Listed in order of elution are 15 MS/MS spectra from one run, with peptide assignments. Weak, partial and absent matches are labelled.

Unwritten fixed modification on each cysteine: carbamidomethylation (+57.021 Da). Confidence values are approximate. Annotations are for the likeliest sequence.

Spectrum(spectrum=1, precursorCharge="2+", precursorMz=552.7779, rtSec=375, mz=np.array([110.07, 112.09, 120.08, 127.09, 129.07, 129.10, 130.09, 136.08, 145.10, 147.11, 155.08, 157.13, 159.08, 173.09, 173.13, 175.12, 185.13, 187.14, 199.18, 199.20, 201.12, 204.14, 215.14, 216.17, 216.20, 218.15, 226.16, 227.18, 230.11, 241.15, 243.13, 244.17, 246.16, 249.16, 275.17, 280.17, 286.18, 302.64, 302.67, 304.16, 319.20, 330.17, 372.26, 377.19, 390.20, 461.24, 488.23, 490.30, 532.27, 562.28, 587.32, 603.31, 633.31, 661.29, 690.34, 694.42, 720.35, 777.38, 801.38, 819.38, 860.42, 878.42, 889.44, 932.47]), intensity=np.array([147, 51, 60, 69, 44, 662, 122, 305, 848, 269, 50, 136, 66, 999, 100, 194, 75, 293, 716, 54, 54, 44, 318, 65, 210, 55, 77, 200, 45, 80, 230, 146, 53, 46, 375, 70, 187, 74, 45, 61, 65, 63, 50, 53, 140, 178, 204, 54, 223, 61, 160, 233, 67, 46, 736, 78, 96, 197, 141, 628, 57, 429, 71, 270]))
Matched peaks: 147.11 y1 +K, 218.15 y2 +A, 275.17 y3 +G, 390.20 y4 +D, 461.24 y5 +A, 532.27 y6 +A, 603.31 y7 +A, 690.34 y8 +S, 819.38 y9 +E, 932.47 y10 +I, 173.09 b2 +TA, 286.18 b3 +I, 129.10 y1-H2O, 130.09 y1-NH3, 201.12 y2-NH3, 801.38 y9-H2O, 155.08 b2-H2O, 145.10 a2, 129.07 internal-GA, 157.13 internal-AI-CO, 159.08 internal-SA, 185.13 internal-AI, 215.14 internal-IE-CO, 230.11 internal-SAA, 243.13 internal-IE, 330.17 internal-IES
Peptide candidates:
- TAIESAAADGAK (0.90)
PTMs: none
Measured neutral mass: 1103.541 Da

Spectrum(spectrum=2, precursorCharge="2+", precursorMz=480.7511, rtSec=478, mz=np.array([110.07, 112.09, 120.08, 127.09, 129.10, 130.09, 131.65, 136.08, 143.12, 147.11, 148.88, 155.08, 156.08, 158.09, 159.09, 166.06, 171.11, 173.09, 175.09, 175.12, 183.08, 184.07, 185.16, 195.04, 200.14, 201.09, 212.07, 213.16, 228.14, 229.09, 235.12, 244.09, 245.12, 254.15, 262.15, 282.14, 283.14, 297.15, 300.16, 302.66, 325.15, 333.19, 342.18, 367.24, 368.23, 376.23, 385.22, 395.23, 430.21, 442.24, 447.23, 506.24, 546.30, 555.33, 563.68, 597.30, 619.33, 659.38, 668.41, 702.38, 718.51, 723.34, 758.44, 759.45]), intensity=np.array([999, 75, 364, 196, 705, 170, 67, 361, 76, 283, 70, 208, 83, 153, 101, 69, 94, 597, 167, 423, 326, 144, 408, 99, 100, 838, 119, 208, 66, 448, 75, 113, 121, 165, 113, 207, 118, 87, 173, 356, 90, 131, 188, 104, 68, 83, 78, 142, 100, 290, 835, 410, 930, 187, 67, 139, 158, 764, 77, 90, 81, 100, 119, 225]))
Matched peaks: 175.12 y1 +R, 262.15 y2 +S, 506.24 y4 +PM(ox), 619.33 y5 +I, 229.09 b2 +NN, 342.18 b3 +I, 158.09 y1-NH3, 245.12 y2-NH3, 442.24 y4-CH4SO, 555.33 y5-CH4SO, 668.41 y6-CH4SO, 212.07 b2-NH3, 325.15 b3-NH3, 112.09 imm R-NH3
Peptide candidates:
- NNIIPM(ox)SR (0.90)
PTMs: oxidation on M6
Measured neutral mass: 959.488 Da
Apparently also in the isolation window: EAVLVNASR (2+), giving 201.09 b2, 300.16 b3, 333.19 y3, 447.23 y4, 546.30 y5, 659.38 y6

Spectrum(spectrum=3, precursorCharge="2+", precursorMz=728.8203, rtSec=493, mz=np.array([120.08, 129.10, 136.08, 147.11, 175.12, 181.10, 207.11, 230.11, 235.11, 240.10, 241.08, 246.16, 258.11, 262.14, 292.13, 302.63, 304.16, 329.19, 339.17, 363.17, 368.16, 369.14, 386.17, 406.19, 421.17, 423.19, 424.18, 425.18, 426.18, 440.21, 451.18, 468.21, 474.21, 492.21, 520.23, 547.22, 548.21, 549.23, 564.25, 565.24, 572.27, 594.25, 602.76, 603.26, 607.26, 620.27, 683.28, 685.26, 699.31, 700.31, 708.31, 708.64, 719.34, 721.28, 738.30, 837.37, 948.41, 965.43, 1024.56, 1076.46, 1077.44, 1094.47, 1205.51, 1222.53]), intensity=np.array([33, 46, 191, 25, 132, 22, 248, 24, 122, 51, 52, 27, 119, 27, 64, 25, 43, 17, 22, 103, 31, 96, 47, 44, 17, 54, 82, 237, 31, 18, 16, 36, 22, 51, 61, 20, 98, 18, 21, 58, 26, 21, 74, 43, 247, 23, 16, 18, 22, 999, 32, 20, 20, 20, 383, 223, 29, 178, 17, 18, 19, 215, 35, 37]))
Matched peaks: 175.12 y1 +R, 246.16 y2 +A, 406.19 y3 +C, 520.23 y4 +N, 607.26 y5 +S, 738.30 y6 +M, 837.37 y7 +V, 965.43 y8 +Q, 1094.47 y9 +E, 1222.53 y10 +Q, 235.11 b2 +AY, 363.17 b3 +Q, 492.21 b4 +E, 620.27 b5 +Q, 719.34 b6 +V, 721.28 y6-NH3, 948.41 y8-NH3, 1076.46 y9-H2O, 1077.44 y9-NH3, 1205.51 y10-NH3, 602.76 y10-H2O++, 603.26 y10-NH3++, 207.11 a2, 230.11 internal-QE-CO, 240.10 internal-QE-H2O, 258.11 internal-QE, 292.13 internal-YQ, 368.16 internal-QEQ-H2O, 386.17 internal-QEQ, 421.17 internal-YQE, 136.08 imm Y
Peptide candidates:
- AYQEQVMSNCAR (0.99)
PTMs: only the fixed ones
Taxon: Brachypodium distachyon
Measured neutral mass: 1455.626 Da

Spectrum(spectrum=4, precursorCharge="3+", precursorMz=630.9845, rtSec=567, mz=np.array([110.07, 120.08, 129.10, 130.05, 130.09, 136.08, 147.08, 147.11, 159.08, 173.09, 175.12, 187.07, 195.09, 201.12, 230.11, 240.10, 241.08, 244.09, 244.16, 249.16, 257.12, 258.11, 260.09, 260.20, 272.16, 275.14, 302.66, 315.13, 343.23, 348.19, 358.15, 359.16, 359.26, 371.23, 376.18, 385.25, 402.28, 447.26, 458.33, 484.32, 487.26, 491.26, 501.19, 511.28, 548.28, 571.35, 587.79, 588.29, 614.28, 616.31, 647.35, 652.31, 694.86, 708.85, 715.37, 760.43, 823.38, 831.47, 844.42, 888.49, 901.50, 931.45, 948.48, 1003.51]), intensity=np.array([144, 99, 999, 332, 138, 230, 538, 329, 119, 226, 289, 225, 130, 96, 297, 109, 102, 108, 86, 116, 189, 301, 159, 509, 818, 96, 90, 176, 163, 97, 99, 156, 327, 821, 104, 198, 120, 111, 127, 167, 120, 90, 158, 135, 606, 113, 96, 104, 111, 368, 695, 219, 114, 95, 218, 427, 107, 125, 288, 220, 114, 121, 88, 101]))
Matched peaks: 147.08 y1 +Q, 275.14 y2 +Q, 376.18 y3 +T, 487.26 b5, 616.31 b6 +E, 715.37 b7 +V, 844.42 b8 +E, 931.45 b9 +S, 587.79 b11++ +KD, 652.31 b12++ +E, 708.85 b13++ +I, 130.05 y1-NH3, 257.12 y2-H2O, 258.11 y2-NH3, 359.16 y3-NH3, 588.29 b11++ isotope
Peptide candidates:
- RSTAAEVESKDEIVTQQ (0.99)
PTMs: none
Taxon: Brachypodium distachyon
Measured neutral mass: 1889.932 Da
Apparently also in the isolation window: ADADGAIVGASGTR (2+), giving 175.12 y1, 187.07 b2, 491.26 y5, 548.28 y6, 614.28 b7, 647.35 y7, 760.43 y8, 831.47 y9, 888.49 y10, 1003.51 y11

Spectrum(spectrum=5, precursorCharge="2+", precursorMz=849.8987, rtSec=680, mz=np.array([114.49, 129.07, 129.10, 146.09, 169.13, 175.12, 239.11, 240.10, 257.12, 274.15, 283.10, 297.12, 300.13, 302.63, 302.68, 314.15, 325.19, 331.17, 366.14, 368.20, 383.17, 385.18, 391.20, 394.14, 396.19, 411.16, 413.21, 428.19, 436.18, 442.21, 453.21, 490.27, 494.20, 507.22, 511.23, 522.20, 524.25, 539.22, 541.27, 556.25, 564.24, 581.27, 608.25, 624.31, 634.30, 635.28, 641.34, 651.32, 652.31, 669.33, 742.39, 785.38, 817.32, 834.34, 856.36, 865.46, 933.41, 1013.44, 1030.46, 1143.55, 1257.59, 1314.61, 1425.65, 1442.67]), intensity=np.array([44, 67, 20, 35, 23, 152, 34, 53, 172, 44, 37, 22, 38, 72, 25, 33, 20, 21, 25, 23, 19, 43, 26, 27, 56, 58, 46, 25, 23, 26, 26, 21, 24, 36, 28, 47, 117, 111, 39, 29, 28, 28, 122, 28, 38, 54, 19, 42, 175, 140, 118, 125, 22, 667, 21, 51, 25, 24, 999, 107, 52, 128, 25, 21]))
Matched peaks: 175.12 y1 +R, 391.20 y3 +TD, 608.25 y5 +GC, 834.34 y7 +PE, 933.41 y8 +V, 1030.46 y9 +P, 1143.55 y10 +L, 1257.59 y11 +N, 1314.61 y12 +G, 1442.67 y13 +Q, 129.07 b2 +GA, 257.12 b3 +Q, 385.18 b4 +Q, 442.21 b5 +G, 556.25 b6 +N, 669.33 b7 +L, 865.46 b9 +PV, 817.32 y7-NH3, 1013.44 y9-NH3, 507.22 y9-NH3++, 1425.65 y13-NH3, 239.11 b3-H2O, 240.10 b3-NH3, 539.22 b6-NH3, 651.32 b7-H2O, 652.31 b7-NH3, 641.34 a7, 300.13 internal-QGN, 314.15 internal-QQG, 325.19 internal-NLP, 413.21 internal-QGNL, 428.19 internal-QQGN
Peptide candidates:
- GAQQGNLPVPEGCTDR (0.99)
PTMs: only the fixed ones
Taxon: Brachypodium distachyon
Measured neutral mass: 1697.783 Da

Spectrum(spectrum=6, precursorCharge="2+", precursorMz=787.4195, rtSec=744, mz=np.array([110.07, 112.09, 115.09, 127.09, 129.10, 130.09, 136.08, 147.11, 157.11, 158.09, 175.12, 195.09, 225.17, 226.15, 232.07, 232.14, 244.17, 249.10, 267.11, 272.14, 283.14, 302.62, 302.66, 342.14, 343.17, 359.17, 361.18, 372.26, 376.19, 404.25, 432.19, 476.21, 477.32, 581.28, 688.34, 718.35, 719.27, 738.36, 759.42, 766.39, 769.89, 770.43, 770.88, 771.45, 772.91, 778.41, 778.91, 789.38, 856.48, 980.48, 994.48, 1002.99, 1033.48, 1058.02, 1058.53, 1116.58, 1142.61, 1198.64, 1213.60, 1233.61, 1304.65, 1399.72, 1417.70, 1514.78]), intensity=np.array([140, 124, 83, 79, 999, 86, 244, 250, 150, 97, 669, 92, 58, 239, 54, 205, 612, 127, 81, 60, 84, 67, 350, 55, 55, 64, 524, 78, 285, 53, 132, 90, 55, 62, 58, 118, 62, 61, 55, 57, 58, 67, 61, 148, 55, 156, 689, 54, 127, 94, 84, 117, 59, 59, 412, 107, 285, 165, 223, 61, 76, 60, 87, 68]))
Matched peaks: 175.12 y1 +R, 376.19 y3 +SN, 718.35 y6 +NVE, 1033.48 y9 +SVE, 1233.61 y11 +SI, 1304.65 y12 +A, 856.48 b8, 1198.64 b11 +NVE, 1399.72 b13 +SN, 157.11 y1-H2O, 158.09 y1-NH3, 272.14 y2-NH3, 359.17 y3-NH3, 778.41 precursor-H2O++, 778.91 precursor-NH3++, 112.09 imm R-NH3
Peptide candidates:
- RLASISVENVESNR (0.99)
PTMs: none
Taxon: Brachypodium distachyon
Measured neutral mass: 1572.824 Da

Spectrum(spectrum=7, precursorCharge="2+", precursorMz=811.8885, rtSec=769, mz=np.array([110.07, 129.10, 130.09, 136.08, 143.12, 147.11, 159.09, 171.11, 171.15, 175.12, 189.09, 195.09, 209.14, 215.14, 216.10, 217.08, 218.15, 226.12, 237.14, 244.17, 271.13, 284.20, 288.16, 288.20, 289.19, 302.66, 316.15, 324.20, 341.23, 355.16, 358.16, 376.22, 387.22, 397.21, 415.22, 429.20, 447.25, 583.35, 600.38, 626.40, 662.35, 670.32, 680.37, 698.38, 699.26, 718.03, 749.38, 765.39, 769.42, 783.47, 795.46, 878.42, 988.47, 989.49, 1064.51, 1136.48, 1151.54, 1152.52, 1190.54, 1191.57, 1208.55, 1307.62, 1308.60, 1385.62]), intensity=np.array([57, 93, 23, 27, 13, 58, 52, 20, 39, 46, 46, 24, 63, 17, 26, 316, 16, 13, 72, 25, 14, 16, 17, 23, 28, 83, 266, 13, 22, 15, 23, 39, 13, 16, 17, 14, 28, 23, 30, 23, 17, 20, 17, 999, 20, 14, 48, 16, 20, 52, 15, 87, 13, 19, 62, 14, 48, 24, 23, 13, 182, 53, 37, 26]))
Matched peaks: 147.11 y1 +K, 218.15 y2 +A, 289.19 y3 +A, 376.22 y4 +S, 447.25 y5 +A, 662.35 y7 +SQ, 749.38 y8 +S, 878.42 y9 +E, 1064.51 y10 +W, 1151.54 y11 +S, 1208.55 y12 +G, 1307.62 y13 +V, 217.08 b2 +SE, 316.15 b3 +V, 415.22 b4 +V, 129.10 y1-H2O, 130.09 y1-NH3, 1190.54 y12-H2O, 397.21 b4-H2O, 189.09 a2, 288.16 a3, 159.09 imm W
Peptide candidates:
- SEVVGSWESSQASAAK (0.99)
PTMs: none
Taxon: Brachypodium distachyon
Measured neutral mass: 1621.762 Da

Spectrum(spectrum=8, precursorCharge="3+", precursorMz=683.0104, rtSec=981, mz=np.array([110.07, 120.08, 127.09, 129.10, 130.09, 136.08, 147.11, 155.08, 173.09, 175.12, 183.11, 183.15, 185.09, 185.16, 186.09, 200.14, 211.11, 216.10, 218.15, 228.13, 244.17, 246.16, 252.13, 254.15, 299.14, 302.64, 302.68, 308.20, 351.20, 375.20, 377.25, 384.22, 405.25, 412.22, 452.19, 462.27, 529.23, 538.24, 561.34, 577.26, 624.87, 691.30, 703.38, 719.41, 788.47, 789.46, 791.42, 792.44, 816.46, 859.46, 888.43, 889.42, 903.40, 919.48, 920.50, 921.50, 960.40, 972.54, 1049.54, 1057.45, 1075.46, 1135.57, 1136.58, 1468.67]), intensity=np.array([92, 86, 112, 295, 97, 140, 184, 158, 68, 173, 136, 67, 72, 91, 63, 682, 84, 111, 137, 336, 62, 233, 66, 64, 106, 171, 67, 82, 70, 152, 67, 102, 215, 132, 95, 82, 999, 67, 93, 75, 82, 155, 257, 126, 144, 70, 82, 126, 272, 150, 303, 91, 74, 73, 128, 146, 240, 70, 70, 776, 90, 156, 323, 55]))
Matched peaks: 175.12 y1 +R, 246.16 y2 +A, 375.20 y3 +E, 577.26 y5 +SD, 691.30 y6 +N, 1075.46 y10, 538.24 y10++, 254.15 b3 +VGP, 351.20 b4 +P, 561.34 b6 +PL, 859.46 b10, 972.54 b11 +L, 452.19 y8-H2O++, 960.40 y9-H2O, 1057.45 y10-H2O, 529.23 y10-H2O++, 1468.67 y15-H2O, 888.43 y18-H2O++, 129.10 a2, 127.09 internal-GP-CO, 155.08 internal-GP, 185.09 internal-PS, 228.13 internal-GGL, 252.13 internal-GPP, 299.14 internal-PSGG, 308.20 internal-PPL, 405.25 internal-PPPL, 412.22 internal-PSGGL
Peptide candidates:
- VGPPPLPSGGLPGTENSDEAR (0.99)
PTMs: none
Taxon: Brachypodium distachyon
Measured neutral mass: 2046.009 Da

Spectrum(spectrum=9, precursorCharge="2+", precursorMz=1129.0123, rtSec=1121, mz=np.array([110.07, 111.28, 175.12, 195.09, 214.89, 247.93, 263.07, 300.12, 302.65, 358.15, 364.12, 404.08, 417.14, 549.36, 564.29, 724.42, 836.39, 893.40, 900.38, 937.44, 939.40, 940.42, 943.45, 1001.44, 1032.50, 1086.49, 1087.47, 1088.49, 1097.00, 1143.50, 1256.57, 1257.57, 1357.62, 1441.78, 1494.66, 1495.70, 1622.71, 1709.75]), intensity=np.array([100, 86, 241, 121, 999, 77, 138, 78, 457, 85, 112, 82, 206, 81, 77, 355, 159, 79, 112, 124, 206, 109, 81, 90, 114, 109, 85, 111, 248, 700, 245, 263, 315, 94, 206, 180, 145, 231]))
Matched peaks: 175.12 y1 +R, 564.29 y4 +QNF, 939.40 y7 +SQC, 1086.49 y8 +F, 1143.50 y9 +G, 1256.57 y10 +I, 1357.62 y11 +T, 1494.66 y12 +H, 1709.75 y15 +SGA, 263.07 b2 +DM(ox), 364.12 b3 +T, 900.38 b9, 1001.44 b10 +T, 300.12 b3-CH4SO, 417.14 b4-H2O, 1097.00 precursor-CH4SO++, 110.07 imm H, 1257.57 y10 isotope
Peptide candidates:
- DM(ox)TALSGAHTIGFSQCQNFR (0.99)
PTMs: oxidation on M2
Taxon: Brachypodium distachyon
Measured neutral mass: 2256.010 Da

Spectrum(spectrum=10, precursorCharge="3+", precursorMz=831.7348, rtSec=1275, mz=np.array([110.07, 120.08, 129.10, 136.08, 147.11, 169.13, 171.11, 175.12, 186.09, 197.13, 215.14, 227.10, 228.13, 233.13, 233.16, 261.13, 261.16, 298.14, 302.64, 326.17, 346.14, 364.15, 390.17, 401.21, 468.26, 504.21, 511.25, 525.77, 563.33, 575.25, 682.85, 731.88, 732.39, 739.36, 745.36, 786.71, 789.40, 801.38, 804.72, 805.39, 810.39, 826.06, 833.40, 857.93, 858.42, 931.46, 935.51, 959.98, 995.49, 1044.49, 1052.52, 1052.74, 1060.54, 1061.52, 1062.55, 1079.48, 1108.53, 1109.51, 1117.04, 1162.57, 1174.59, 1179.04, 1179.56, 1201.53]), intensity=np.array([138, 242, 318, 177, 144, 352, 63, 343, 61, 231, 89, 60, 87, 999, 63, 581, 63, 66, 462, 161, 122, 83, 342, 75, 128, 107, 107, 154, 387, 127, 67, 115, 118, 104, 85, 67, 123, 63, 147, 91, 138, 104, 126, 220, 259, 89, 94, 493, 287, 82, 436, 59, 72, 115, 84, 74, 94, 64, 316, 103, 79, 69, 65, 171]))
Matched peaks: 175.12 y1 +R, 563.33 y4 +QFL, 935.51 y7 +RTD, 468.26 y7++, 525.77 y8++ +D, 731.88 y12++, 789.40 y13++ +D, 857.93 y14++ +H, 931.46 y15++ +F, 959.98 y16++ +G, 995.49 y17++ +A, 1052.52 y18++ +N, 1117.04 y19++ +E, 261.13 b2 +M(ox)L, 390.17 b3 +E, 504.21 b4 +N, 575.25 b5 +A, 1108.53 y19-NH3++, 197.13 b2-CH4SO, 326.17 b3-CH4SO, 511.25 b5-CH4SO, 233.13 a2, 826.06 precursor-NH3+++, 186.09 internal-NA, 110.07 imm H, 120.08 imm F, 732.39 y12++ isotope
Peptide candidates:
- M(ox)LENAGFHDVIAEDRTDQFLR (0.99)
PTMs: oxidation on M1
Taxon: Brachypodium distachyon
Measured neutral mass: 2492.183 Da

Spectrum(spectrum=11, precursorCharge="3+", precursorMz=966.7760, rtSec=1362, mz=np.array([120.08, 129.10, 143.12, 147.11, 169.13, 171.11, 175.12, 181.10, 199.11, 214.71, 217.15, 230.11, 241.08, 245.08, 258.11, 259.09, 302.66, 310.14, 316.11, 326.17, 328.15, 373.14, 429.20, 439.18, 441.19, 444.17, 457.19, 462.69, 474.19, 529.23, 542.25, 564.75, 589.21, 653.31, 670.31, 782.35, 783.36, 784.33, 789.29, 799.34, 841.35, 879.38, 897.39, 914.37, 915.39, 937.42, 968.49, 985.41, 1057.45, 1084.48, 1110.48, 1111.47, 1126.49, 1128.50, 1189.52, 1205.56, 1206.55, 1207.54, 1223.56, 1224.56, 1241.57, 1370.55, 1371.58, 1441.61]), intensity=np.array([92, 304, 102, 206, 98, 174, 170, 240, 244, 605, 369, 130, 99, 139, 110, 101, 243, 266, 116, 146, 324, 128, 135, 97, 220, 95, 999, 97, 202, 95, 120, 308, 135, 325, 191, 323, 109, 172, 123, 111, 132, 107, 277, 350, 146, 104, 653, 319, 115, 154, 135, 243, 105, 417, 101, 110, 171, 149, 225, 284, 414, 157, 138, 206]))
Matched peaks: 217.15 y2 +VV, 1057.45 b11, 1128.50 b12 +A, 1241.57 b13 +L, 1441.61 y13-H2O, 1110.48 b12-H2O, 1111.47 b12-NH3, 1223.56 b13-H2O, 1224.56 b13-NH3
Peptide candidates:
- VSTGPGDQNSNALPTEEPVEDTQEDAVV (0.60)
Measured neutral mass: 2897.306 Da

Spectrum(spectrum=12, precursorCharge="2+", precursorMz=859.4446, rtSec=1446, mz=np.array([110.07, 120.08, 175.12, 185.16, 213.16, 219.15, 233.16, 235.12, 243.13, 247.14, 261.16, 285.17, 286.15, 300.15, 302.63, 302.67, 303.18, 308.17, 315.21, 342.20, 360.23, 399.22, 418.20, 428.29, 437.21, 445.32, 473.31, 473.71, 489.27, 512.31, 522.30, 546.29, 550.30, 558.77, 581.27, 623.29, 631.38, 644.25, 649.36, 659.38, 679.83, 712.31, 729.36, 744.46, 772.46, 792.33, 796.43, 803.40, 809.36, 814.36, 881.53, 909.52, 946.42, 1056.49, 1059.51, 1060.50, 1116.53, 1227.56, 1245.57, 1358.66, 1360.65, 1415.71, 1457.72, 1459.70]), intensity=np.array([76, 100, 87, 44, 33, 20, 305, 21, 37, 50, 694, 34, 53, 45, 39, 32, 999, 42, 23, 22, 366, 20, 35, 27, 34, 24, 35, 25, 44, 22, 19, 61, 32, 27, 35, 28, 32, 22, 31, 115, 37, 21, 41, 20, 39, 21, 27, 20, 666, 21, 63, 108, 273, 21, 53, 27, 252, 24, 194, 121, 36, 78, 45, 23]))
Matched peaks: 175.12 y1 +R, 303.18 y2 +Q, 418.20 y3 +D, 581.27 y4 +Y, 712.31 y5 +M, 809.36 y6 +P, 946.42 y7 +H, 473.71 y7++, 1059.51 y8 +L, 1116.53 y9 +G, 558.77 y9++, 1245.57 y10 +E, 623.29 y10++, 1358.66 y11 +I, 679.83 y11++, 1457.72 y12 +V, 729.36 y12++, 261.16 b2 +IF, 360.23 b3 +V, 473.31 b4 +I, 659.38 b6 +EG, 772.46 b7 +L, 909.52 b8 +H, 1415.71 b12, 285.17 y2-H2O, 286.15 y2-NH3, 792.33 y6-NH3, 1227.56 y10-H2O, 233.16 a2, 445.32 a4, 631.38 a6, 185.16 internal-VI-CO, 213.16 internal-VI, 219.15 internal-FV-CO, 235.12 internal-HP, 243.13 internal-IE, 247.14 internal-FV, 300.15 internal-IEG, 308.17 internal-GLH, 342.20 internal-VIE, 399.22 internal-VIEG, 437.21 internal-EGLH, 489.27 internal-FVIE, 110.07 imm H, 120.08 imm F
Peptide candidates:
- IFVIEGLHPMYDQR (0.99)
PTMs: none
Taxon: Brachypodium distachyon
Measured neutral mass: 1716.875 Da

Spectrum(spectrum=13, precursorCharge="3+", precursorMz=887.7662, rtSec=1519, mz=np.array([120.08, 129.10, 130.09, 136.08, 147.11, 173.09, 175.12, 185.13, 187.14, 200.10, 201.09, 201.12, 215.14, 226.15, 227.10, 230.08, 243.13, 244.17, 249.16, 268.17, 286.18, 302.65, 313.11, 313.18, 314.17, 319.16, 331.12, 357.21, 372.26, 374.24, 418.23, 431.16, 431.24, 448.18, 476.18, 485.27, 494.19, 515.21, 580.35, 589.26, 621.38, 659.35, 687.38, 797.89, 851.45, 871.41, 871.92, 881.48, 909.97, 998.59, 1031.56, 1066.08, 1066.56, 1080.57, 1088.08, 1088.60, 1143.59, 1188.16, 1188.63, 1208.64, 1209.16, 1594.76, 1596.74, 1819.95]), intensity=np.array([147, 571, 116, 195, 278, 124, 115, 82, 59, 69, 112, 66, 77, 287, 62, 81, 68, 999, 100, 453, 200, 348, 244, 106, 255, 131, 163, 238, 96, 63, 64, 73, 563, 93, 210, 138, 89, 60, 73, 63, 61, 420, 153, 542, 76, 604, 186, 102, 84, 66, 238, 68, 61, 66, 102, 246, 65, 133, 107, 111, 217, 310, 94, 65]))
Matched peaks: 147.11 y1 +K, 319.16 y3 +GD, 418.23 y4 +V, 851.45 y8, 1080.57 y10 +QT, 1594.76 y16, 797.89 y16++, 871.41 y17++ +F, 230.08 b3 +DGG, 331.12 b4 +T, 494.19 b5 +Y, 129.10 y1-H2O, 130.09 y1-NH3, 313.11 b4-H2O, 476.18 b5-H2O, 589.26 b6-H2O, 314.17 internal-IEA, 515.21 internal-PGSSAD, 120.08 imm F, 136.08 imm Y
Peptide candidates:
- DGGTYIEAIFPGSSADQTGKFTVGDK (0.90)
PTMs: none
Taxon: Brachypodium distachyon
Measured neutral mass: 2660.277 Da
Apparently also in the isolation window: ATLAQLGYEKLDDITGRTDLLKPK (3+), giving 173.09 b2, 244.17 y2, 286.18 b3, 357.21 b4, 372.26 y3, 485.27 b5

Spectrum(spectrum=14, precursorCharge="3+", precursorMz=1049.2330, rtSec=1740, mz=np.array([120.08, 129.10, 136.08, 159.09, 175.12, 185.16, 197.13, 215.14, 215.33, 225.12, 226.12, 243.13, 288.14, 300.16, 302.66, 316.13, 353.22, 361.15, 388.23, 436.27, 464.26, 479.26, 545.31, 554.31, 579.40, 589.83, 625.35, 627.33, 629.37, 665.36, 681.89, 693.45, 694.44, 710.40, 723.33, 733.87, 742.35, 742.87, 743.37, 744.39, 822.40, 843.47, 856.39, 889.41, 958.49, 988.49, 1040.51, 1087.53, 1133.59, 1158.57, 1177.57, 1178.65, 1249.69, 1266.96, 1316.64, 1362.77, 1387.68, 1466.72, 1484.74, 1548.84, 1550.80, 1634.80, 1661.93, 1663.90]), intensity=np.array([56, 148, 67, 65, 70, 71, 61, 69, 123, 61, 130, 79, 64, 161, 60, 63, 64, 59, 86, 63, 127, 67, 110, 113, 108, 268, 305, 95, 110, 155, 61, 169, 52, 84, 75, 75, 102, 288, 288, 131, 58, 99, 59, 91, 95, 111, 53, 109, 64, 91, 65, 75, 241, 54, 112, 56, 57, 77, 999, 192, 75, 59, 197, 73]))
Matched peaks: 175.12 y1 +R, 388.23 y4 +AAA, 629.37 y7 +AAV, 744.39 y8 +D, 843.47 y9 +V, 958.49 y10 +D, 1087.53 y11 +E, 1158.57 y12 +A, 1316.64 y14 +GT, 1387.68 y15 +A, 1484.74 y16 +P, 742.87 y16++, 579.40 b5, 693.45 b6 +N, 554.31 b10++, 1178.65 b11 +A, 589.83 b11++, 1249.69 b12 +A, 625.35 b12++, 1362.77 b13 +I, 681.89 b13++, 710.40 b14++ +G, 1548.84 b15 +E, 1661.93 b16 +I, 1466.72 y16-H2O, 733.87 y16-H2O++, 545.31 b10-H2O++, 197.13 internal-PV, 215.14 internal-EI-CO, 225.12 internal-EI-H2O, 226.12 internal-PAG, 243.13 internal-EI, 300.16 internal-IGE, 743.37 y16++ isotope
Peptide candidates:
- RLPVINPSTEAAIGEIPAGTAEDVDAAVAAAR (0.90)
PTMs: none
Taxon: Brachypodium distachyon
Measured neutral mass: 3144.677 Da

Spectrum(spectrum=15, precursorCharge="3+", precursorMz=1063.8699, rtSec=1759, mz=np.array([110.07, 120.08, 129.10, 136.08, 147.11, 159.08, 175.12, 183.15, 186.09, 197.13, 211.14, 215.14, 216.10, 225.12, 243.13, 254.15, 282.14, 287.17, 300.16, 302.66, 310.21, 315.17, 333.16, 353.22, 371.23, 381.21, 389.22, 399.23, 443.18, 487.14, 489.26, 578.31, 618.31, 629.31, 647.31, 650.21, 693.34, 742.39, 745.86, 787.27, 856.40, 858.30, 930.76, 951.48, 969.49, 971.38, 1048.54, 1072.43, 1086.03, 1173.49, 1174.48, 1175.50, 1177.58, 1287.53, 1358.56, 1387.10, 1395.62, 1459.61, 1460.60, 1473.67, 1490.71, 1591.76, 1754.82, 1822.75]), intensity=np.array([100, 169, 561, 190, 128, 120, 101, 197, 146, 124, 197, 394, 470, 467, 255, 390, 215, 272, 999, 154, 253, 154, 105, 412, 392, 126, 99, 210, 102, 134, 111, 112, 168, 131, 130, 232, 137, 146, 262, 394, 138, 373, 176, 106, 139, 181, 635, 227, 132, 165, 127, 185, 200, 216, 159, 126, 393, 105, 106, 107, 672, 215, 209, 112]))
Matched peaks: 147.11 y1 +K, 618.31 y6, 951.48 y9 +PHV, 1048.54 y10 +P, 1177.58 y11 +E, 1490.71 y14 +PTD, 745.86 y14++, 1591.76 y15 +T, 1754.82 y16 +Y, 159.08 b2 +SA, 216.10 b3 +G, 315.17 b4 +V, 647.31 b7 +GQF, 129.10 y1-H2O, 629.31 b7-H2O, 742.39 b8-H2O, 287.17 a4, 282.14 internal-TPT-H2O, 300.16 internal-TPT, 333.16 internal-GQF, 389.22 internal-QFL, 443.18 internal-PTDE, 110.07 imm H, 120.08 imm F, 136.08 imm Y
Peptide candidates:
- SAGVGQFLFISSAGIYTPTDEPPHVEGDAVK (0.90)
PTMs: none
Taxon: Brachypodium distachyon
Measured neutral mass: 3188.588 Da

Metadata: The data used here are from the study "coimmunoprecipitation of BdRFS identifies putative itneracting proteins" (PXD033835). This one is from Brachypodium distachyon. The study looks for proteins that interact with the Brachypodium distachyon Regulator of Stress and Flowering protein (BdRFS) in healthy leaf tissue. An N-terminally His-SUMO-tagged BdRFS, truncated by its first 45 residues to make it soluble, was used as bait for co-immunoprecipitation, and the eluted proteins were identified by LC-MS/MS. Co-IP eluates run briefly on 12.5% SDS-PAGE, excised as single band, reduced, alkylated, in-gel trypsin digested; nanoLC on C18 PepMap 25 cm, 30 min gradient; Q Exactive HF-X top-15 DDA with HCD. Sample details: material: leaf; health: healthy; extract: co-immunoprecipitation eluate, in-gel trypsin digest. The enzyme used for digestion was trypsin. Fragmented using HCD.